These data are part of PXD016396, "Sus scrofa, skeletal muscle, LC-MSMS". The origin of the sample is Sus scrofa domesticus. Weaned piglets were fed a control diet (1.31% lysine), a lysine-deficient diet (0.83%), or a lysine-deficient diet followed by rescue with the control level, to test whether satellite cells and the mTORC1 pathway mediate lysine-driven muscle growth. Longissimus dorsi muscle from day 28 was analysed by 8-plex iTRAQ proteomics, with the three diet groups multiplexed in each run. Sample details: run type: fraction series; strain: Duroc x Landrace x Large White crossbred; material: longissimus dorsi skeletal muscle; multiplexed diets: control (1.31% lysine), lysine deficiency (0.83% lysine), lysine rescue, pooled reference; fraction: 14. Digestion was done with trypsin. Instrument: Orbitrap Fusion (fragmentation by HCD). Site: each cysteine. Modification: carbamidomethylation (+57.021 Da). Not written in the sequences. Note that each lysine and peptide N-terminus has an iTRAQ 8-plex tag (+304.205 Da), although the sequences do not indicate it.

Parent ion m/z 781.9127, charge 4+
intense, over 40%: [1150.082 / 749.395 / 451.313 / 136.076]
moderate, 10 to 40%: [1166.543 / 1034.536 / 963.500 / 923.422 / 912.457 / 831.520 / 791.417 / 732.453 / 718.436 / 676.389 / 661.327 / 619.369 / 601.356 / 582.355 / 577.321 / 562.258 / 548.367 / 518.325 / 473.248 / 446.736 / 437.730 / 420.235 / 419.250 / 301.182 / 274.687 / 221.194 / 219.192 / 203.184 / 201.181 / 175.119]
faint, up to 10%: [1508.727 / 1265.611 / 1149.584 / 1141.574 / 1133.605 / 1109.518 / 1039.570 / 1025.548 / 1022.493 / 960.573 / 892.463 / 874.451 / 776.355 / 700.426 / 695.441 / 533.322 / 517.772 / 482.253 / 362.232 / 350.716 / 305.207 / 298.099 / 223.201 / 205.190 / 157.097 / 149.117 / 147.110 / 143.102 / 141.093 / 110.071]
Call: NVTVIEGESVTLECHISGYPSPK
P(correct): 0.90
Elemental formula: C123[13C]14H222N34[15N]2O44S
Calculated mass: 3123.6372 Da
Mass error: -4.9 ppm
Matched intensity: 33%
Bond coverage: 10 of 22
Precursor neutral mass: 3123.622 Da
Stretches of unproven order: G7-I16, S17-Y19, P20-S21
Peak labels: 110.071 H immonium, 136.076 Y immonium, 274.687 y2++, 419.250 b1, 451.313 y1, 518.325 b2, 548.367 y2, 601.356 b3-H2O, 619.369 b3, 700.426 b4-H2O, 718.436 b4, 732.453 y4, 831.520 b5, 960.573 b6, 1034.536 b16-H2O++, 1039.570 y7